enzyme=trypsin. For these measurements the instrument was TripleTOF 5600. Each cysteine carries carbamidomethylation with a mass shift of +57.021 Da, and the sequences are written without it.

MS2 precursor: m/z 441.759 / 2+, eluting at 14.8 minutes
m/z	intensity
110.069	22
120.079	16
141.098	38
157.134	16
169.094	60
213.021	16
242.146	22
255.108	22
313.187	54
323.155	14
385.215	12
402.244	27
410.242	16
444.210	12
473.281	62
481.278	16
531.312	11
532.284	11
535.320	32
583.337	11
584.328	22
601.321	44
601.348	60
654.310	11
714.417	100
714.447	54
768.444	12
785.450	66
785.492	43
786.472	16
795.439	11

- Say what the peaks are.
  169.09 → b2
313.19 → int AIQ
385.22 → y3-NH3
402.24 → y3
410.24 → b4
473.28 → y4
481.28 → b5
601.35 → y5
714.42 → y6
768.44 → y7-NH3
785.45 → y7

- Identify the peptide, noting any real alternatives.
  PAIQALNR
Certainty: 0.99
Not ruled out: none